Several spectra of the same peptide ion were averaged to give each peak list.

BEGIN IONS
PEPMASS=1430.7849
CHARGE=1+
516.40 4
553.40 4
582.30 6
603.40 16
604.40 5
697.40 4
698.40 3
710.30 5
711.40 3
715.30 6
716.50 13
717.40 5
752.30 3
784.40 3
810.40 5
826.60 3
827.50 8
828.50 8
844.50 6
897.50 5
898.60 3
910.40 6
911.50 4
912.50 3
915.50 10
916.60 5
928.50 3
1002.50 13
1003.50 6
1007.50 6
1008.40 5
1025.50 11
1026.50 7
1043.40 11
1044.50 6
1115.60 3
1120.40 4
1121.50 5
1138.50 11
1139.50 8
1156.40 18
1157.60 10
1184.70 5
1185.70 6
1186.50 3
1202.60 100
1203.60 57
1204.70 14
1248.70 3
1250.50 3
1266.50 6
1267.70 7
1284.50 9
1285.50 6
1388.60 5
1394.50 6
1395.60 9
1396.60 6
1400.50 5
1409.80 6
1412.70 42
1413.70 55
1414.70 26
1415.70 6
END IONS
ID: IDSLSAQLSQLQK
Chance of being right: 0.99
Theoretical neutral mass: 1429.7777 Da
Intensity explained: 65%
Cleavages seen: 7 of 12
Order not shown by the fragments: I1-D2, S3-L4, S5-Q7, S9-Q10
Ions assigned: y5 (603.40); y5+i (604.40); y6 (716.50); y6+i (717.40); y7-NH3 (827.50); y8 or b9 (915.50); y9 (1002.50); y9+i (1003.50); b10-H2O (1025.50); b10-H2O+i (1026.50); b10 (1043.40); b10+i (1044.50); b11-H2O (1138.50); b11-H2O+i (1139.50); b11 (1156.40); b11+i (1157.60); y11 (1202.60); y11+i (1203.60); b12 (1284.50); b12+i (1285.50); precursor-H2O (1412.70); precursor-NH3 (1413.70)

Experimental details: Derived from Rattus norvegicus. Acquired with CID fragmentation. Low-resolution MS/MS; allow 0.5 m/z on fragment masses.